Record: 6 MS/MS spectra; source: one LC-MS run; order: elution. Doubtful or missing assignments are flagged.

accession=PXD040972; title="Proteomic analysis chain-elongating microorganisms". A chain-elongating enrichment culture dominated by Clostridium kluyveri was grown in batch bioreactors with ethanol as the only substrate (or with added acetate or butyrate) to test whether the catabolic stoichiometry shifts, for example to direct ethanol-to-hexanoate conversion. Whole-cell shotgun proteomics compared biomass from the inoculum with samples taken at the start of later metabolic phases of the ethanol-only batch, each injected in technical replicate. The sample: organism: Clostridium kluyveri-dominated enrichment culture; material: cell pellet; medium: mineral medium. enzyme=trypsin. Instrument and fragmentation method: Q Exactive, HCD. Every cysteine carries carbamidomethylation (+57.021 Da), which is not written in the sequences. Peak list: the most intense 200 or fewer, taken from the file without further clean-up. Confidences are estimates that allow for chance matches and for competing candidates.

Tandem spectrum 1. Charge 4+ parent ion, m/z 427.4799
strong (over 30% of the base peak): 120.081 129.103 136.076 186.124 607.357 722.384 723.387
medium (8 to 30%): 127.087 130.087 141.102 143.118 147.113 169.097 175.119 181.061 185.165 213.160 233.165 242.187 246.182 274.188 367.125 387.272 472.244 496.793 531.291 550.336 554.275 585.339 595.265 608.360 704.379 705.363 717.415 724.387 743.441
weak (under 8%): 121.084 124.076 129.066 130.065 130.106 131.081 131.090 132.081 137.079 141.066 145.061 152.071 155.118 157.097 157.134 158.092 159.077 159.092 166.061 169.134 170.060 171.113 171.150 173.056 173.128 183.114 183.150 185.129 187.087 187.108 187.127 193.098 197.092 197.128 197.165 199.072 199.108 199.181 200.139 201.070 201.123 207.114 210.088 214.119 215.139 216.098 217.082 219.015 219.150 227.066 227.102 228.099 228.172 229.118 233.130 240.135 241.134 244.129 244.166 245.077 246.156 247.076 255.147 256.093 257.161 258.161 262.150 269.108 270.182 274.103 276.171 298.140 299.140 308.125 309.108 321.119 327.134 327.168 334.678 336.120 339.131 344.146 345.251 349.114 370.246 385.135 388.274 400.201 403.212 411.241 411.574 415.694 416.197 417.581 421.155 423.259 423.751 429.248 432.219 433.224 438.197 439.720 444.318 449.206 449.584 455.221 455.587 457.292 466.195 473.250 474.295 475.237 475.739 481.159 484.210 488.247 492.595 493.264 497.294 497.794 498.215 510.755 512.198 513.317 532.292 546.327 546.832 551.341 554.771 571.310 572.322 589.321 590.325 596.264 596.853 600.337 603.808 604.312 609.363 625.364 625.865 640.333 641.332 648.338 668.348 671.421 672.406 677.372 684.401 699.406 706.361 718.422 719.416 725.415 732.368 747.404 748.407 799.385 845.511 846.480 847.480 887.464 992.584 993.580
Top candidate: NVEN[Deamidated]GTVFKKDEVVK (90%)
Matched intensity: 27%; Cleavages seen: 13 of 14; Measured neutral mass: 1705.890 Da; Order not shown by the fragments: N1-V2
Interpreted peaks:
  120.081 imm(F)
  121.084 imm(F) iso1
  129.103 y1-H2O
  130.087 y1-NH3
  130.106 y1-H2O iso1
  131.090 y1-NH3 iso1
  147.113 y1
  173.128 y3++
  186.124 a2
  187.127 a2 iso1
  197.092 b2-NH3
  214.119 b2
  228.172 y2-H2O
  246.182 y2
  256.093 internal N[Deamidated]GT-H2O
  274.103 internal N[Deamidated]GT
  344.146 internal VEN[Deamidated]
  345.251 y3
  423.259 y7++
  455.587 y12+++
  472.244 internal KDEV
  473.250 internal KDEV iso1
  474.295 y4
  496.793 y8++
  497.294 y8++ iso1
  497.794 y8++ iso2
  546.327 y9++
  546.832 y9++ iso1
  571.310 y5-H2O
  589.321 y5
  590.325 y5 iso1
  596.853 y10++
  625.364 y11++
  625.865 y11++ iso1
  699.406 y6-H2O
  717.415 y6
  718.422 y6 iso1
  747.404 y13++
  845.511 y7
  992.584 y8
  993.580 y8 iso1

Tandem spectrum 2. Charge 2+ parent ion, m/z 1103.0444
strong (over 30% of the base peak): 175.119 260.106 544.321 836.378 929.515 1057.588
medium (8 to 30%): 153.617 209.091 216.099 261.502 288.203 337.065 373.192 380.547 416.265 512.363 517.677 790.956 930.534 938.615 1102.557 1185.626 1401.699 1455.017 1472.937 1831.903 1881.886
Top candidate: MQINTNTSEQQGTNIQQLR as its M+1 isotope (98%)
Matched intensity: 57%; Cleavages seen: 10 of 18; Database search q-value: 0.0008; Measured neutral mass: 2204.074 Da (M+1 peak); Order not shown by the fragments: M1-Q2, N4-T7, S8-E9, G12-I15
Interpreted peaks:
  175.119 y1
  216.099 internal NT
  260.106 b2
  288.203 y2
  373.192 b3
  416.265 y3
  544.321 y4
  929.515 y8
  1057.588 y9
  1185.626 y10
  1401.699 y12
  1831.903 y16

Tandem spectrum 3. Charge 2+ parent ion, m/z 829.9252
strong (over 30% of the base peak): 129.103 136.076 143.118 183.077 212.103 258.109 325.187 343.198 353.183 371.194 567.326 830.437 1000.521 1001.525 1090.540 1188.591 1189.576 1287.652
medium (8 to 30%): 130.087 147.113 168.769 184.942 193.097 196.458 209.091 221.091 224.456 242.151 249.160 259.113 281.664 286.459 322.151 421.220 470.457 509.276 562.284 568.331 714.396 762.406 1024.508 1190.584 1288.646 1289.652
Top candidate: EAGIVGMGGATFPSHVK as its M+1 isotope (90%)
Matched intensity: 53%; Cleavages seen: 6 of 16; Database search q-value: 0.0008; Measured neutral mass: 1657.836 Da (M+1 peak); Order not shown by the fragments: E1-G3, V5-M7, G8-T11, P13-V16
Interpreted peaks:
  129.103 y1-H2O
  130.087 y1-NH3
  147.113 y1
  183.077 b2-H2O
  242.151 internal AGI
  258.109 b3
  259.113 b3 iso1
  322.151 internal PSH
  343.198 a4
  353.183 b4-H2O
  371.194 b4
  421.220 internal PSHV
  509.276 b6-H2O
  567.326 y5
  568.331 y5 iso1
  714.396 y6
  1000.521 y10
  1001.525 y10 iso1
  1287.652 y13
  1288.646 y13 iso1
  1289.652 y13 iso2

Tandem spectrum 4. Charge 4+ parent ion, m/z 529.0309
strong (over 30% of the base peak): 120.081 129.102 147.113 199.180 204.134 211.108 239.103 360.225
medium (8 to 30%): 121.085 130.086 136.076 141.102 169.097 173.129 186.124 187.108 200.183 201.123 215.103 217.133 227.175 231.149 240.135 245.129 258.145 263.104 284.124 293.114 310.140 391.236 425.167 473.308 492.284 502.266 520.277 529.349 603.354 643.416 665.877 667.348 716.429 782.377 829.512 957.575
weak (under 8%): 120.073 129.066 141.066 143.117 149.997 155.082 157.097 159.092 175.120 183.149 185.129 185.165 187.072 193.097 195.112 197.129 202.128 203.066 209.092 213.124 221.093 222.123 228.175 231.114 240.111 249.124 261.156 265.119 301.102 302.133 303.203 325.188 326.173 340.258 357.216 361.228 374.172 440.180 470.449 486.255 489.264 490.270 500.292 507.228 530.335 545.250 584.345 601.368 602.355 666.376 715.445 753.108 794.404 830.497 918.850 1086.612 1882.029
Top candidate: KVYEFDPFEKLDQIGVGK as its M+1 isotope (99%)
Matched intensity: 44%; Cleavages seen: 12 of 17; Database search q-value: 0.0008; Measured neutral mass: 2112.094 Da (M+1 peak); Order not shown by the fragments: K1-Y3, P7-F8, K10-D12
Interpreted peaks:
  120.081 imm(F)
  121.085 imm(F) iso1
  129.102 y1-H2O
  130.086 y1-NH3
  136.076 imm(Y)
  147.113 y1
  186.124 y2-H2O
  187.108 y2-NH3
  204.134 y2
  303.203 y3
  357.216 internal KLD
  360.225 y4
  361.228 y4 iso1
  374.172 internal PFE
  391.236 b3
  440.180 internal YEF
  473.308 y5
  486.255 internal EKLD
  492.284 a4
  502.266 b4-H2O
  507.228 internal FDPF
  520.277 b4
  584.345 y6-NH3
  601.368 y6
  665.877 y12++
  666.376 y12++ iso1
  667.348 b5
  782.377 b6
  957.575 y9
  1086.612 y10

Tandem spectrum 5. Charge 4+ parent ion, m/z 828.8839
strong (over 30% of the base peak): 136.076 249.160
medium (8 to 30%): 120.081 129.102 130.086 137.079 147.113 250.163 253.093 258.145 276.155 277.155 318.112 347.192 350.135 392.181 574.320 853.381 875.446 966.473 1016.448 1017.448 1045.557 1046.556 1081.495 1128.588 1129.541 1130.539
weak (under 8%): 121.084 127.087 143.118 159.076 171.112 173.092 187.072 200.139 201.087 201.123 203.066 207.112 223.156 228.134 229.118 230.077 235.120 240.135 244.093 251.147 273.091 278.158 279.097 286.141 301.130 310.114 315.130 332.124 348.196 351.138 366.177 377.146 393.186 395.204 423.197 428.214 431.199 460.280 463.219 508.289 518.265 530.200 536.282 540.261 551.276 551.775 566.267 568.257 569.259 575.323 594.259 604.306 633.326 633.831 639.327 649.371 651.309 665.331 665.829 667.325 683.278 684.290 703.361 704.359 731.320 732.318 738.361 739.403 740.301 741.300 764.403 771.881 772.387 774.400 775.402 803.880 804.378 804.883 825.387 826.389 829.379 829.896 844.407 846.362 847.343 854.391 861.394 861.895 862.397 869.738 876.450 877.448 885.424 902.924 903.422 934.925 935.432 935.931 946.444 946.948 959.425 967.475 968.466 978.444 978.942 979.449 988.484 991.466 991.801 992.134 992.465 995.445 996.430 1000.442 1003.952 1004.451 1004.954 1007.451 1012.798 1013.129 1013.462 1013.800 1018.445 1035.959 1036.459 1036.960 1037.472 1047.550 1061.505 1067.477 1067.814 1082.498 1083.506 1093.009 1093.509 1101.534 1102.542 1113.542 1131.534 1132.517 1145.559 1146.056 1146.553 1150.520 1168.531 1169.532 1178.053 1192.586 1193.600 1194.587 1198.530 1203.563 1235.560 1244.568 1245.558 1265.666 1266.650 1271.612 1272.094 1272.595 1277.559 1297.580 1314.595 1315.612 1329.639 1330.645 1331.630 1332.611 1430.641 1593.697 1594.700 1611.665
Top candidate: IYDAMLHDGLIDSFN[Deamidated]NYHM[Oxidation]GITAENIAEK (90%); alternatively IYDAMLHDGLIDSFNN[Deamidated]YHM[Oxidation]GITAENIAEK (5%)
Same sequence; the site is what is uncertain.
Matched intensity: 72%; Cleavages seen: 24 of 28; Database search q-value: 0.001; Measured neutral mass: 3311.506 Da; Order not shown by the fragments: I1-Y2, L6-H7, N16-Y17, G20-I21
Interpreted peaks under the best match:
  120.081 imm(F)
  121.084 imm(F) iso1
  129.102 y1-H2O
  130.086 y1-NH3
  136.076 imm(Y)
  137.079 imm(Y) iso1
  143.118 internal GL-CO
  147.113 y1
  159.076 internal DA-CO
  171.112 internal GL
  173.092 internal TA
  187.072 internal DA
  200.139 internal NI-CO
  201.087 internal AE
  201.123 internal ID-CO
  203.066 internal DS
  228.134 internal NI
  229.118 internal ID
  230.077 internal N[Deamidated]N
  244.093 internal EN
  249.160 a2
  250.163 a2 iso1
  253.093 internal HD
  258.145 y2-H2O
  276.155 y2
  277.155 b2
  278.158 b2 iso1
  279.097 internal YD
  286.141 internal DGL
  301.130 internal YH
  310.114 internal HDG
  315.130 internal AEN
  318.112 internal DAM
  347.192 y3
  348.196 y3 iso1
  350.135 internal YDA
  351.138 internal YDA iso1
  366.177 internal LHD
  377.146 internal FN[Deamidated]N
  392.181 b3
  393.186 b3 iso1
  423.197 internal LHDG
  428.214 internal AENI
  431.199 internal DAML
  460.280 y4
  463.219 b4
  530.200 internal N[Deamidated]NYH
  566.267 a5
  574.320 y5
  575.323 y5 iso1
  594.259 b5
  633.326 y12-CH4SO++
  633.831 y12-CH4SO++ iso1
  665.331 y12++
  665.829 y12++ iso1
  703.361 y6
  704.359 y6 iso1
  771.881 y14-CH4SO++
  772.387 y14-CH4SO++ iso1
  774.400 y7
  775.402 y7 iso1
  803.880 y14++
  804.378 y14++ iso1
  804.883 y14++ iso2
  844.407 b7
  861.394 y15++
  861.895 y15++ iso1
  862.397 y15++ iso2
  875.446 y8
  876.450 y8 iso1
  877.448 y8 iso2
  902.924 y16-CH4SO++
  903.422 y16-CH4SO++ iso1
  934.925 y16++
  935.432 y16++ iso1
  935.931 y16++ iso2
  946.444 y17-CH4SO++
  946.948 y17-CH4SO++ iso1
  959.425 b8
  978.444 y17++
  978.942 y17++ iso1
  979.449 y17++ iso2
  1003.952 y18-CH4SO++
  1004.451 y18-CH4SO++ iso1
  1004.954 y18-CH4SO++ iso2
  1012.798 y27+++
  1013.129 y27+++ iso1
  1013.462 y27+++ iso2
  1013.800 y27+++ iso3
  1016.448 b9
  1017.448 b9 iso1
  1018.445 b9 iso2
  1035.959 y18++
  1036.459 y18++ iso1
  1036.960 y18++ iso2
  1045.557 y10
  1046.556 y10 iso1
  1101.534 a10
  1102.542 a10 iso1
  1128.588 y11-CH4SO
  1129.541 b10
  1130.539 b10 iso1
  1131.534 b10 iso2
  1192.586 y11
  1329.639 y12
  1330.645 y12 iso1

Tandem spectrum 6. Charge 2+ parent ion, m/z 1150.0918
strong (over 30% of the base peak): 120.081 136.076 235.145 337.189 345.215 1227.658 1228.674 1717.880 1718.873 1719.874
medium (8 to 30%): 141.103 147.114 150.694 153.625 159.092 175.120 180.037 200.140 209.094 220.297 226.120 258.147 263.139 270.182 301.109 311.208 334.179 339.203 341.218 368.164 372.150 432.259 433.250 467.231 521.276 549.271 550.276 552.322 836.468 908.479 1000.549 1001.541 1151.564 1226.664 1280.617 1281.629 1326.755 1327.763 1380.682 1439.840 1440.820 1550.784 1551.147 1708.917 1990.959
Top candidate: YVIGFPAGLVEN[Deamidated]ESLFESAVR as its M+1 isotope (45%); alternatively YVIGFPAGLVENESLFESAVR as its M+2 isotope (40%)
A deamidated peptide is hard to tell from a heavier isotope of the unmodified one.
Measured neutral mass: 2298.169 Da (M+1 peak)
Interpreted peaks under the best match:
  120.081 imm(F)
  136.076 imm(Y)
  175.120 y1
  226.120 internal PAG
  235.145 a2
  258.147 internal SAV
  263.139 b2
  270.182 internal VIG
  339.203 internal PAGL
  341.218 internal AGLV
  432.259 y4
  433.250 b4
  908.479 y8
  1380.682 y12
  1550.784 y14
  1718.873 y16
  1719.874 y16 iso1